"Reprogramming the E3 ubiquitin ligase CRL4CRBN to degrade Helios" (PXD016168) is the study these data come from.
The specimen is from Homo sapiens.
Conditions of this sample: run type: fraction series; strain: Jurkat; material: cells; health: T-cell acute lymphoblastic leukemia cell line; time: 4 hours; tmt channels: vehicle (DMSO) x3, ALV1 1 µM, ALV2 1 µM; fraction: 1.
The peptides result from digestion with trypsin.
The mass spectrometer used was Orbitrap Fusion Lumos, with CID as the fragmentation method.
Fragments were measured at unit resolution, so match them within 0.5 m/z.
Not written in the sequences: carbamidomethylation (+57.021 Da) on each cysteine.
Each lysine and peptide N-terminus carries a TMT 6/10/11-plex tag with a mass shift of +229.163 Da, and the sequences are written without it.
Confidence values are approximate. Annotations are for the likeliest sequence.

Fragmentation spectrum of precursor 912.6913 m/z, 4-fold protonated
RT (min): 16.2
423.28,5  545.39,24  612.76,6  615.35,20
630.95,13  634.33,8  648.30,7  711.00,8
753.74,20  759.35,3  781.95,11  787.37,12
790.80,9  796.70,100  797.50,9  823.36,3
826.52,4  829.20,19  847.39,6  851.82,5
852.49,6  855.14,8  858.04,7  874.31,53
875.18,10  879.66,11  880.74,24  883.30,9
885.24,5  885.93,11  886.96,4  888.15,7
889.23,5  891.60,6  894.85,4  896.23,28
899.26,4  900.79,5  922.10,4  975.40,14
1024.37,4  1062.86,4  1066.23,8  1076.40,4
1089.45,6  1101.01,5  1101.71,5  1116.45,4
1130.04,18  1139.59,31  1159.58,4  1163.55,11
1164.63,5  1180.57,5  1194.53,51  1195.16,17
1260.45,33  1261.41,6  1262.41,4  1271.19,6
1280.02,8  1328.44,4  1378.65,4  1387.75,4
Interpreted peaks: {"648.30": "y6+", "874.31": "y8+", "975.40": "y9+", "1076.40": "y10+", "1163.55": "y11+", "1260.45": "y12+", "630.95": "y12++", "1280.02": "y22++", "423.28": "b3++", "1089.45": "b5+", "545.39": "b5++", "1066.23": "b13++", "1130.04": "b14++", "753.74": "b14+++", "1194.53": "b15++", "796.70": "b15+++", "1387.75": "b19++", "1139.59": "b25+++", "829.20": "b16+++ or b8++", "875.18": "y8+ isotope", "1164.63": "y11+ isotope", "1261.41": "y12+ isotope"}
Matches:
1) KEEEDNPKGEGTEQEPSTTPEADDDGR (0.99)
Calculated mass: 3646.7327 Da
Intensity explained: 58%
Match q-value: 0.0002
Taxon: Homo sapiens